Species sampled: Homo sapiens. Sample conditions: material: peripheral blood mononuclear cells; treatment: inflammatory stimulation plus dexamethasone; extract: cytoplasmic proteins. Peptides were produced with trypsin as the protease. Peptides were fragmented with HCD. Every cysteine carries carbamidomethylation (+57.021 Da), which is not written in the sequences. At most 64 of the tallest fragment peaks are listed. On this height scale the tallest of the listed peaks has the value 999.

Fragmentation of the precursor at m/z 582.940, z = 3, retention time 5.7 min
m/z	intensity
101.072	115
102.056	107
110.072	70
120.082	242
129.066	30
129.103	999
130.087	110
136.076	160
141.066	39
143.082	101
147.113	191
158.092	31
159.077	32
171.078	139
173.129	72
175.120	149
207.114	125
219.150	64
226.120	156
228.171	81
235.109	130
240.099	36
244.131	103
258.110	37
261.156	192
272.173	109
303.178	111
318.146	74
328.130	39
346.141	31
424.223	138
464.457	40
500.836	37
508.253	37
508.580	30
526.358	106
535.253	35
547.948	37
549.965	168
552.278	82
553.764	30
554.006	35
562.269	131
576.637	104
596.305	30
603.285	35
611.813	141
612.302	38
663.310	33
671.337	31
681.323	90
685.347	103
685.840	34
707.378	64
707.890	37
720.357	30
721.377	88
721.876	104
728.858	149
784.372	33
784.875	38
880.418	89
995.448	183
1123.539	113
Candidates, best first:
* [Acetyl]-M[Oxidation]TSFVKDAQEQYNK (0.99)
PTMs: acetylation on the N-terminus and oxidation on M1; Elemental formula: C75H115N19O27S; Calculated monoisotopic mass: 1745.7931 Da; Explained intensity: 57%; Cleavages seen: 11 of 13; From protein: Protein diaphanous homolog 1 (DIAPH1, O60610)
What each peak is: 101.072 Imm-Q; 102.056 Imm-E; 120.082 Imm-F; 129.103 y1-H2O; 130.087 y1-NH3; 136.076 Imm-Y; 147.113 y1; 244.131 y2-NH3; 261.156 y2; 424.223 y3; 535.253 y4-NH3; 552.278 y4; 553.764 y9-NH3^2; 562.269 y9^2; 603.285 y10-NH3^2; 611.813 y10^2; 663.310 y5-H2O; 681.323 y5; 685.347 y11^2; 720.357 y12-NH3^2; 728.858 y12^2; 880.418 y7; 995.448 y8; 1123.539 y9